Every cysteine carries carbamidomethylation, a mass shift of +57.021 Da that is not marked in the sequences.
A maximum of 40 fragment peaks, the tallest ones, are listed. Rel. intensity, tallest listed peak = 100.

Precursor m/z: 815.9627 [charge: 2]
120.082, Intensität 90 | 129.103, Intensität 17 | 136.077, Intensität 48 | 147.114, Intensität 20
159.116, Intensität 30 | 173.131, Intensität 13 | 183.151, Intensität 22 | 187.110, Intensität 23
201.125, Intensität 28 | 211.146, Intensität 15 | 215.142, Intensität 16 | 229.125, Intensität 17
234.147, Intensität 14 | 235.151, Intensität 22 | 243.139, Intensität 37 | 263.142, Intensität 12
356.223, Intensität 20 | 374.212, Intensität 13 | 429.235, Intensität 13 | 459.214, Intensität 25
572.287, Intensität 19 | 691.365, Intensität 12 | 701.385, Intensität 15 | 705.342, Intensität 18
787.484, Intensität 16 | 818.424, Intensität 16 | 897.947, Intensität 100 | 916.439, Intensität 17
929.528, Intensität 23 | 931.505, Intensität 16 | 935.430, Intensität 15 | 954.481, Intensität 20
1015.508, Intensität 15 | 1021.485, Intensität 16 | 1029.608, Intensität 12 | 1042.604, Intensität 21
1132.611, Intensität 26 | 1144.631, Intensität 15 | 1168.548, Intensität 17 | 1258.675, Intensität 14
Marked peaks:
| m/z | ion |
|---|---|
| 147.114 | y1 |
| 234.147 | y2 |
| 787.484 | y7 |
| 1029.608 | y9 |
| 1144.631 | y10 |
| 1258.675 | y11 |
| 201.125 | b2 |
| 173.131 | a2 |
Ranked matches:
1. LSTANDEIVEVLLSK (probable, 90%)
Modifications: none
Calculated monoisotopic mass: 1629.8825 Da
Cleavages seen: 7 of 14
Protein: Regulator of MON1-CCZ1 complex (RMC1, Q96DM3)
Residues: 558-572
Species: Homo sapiens
Measured neutral mass: 1629.911 Da
Residues the ladder does not order: L1-S2, T3-A4, E7-I8, V9-L13

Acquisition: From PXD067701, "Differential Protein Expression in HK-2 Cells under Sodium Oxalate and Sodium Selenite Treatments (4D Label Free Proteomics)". Species sampled: Homo sapiens. Sample details: strain: HK-2; material: cells; treatment: sodium oxalate. Proteolysis was carried out with trypsin. MS instrument: Q Exactive | fragmentation: HCD.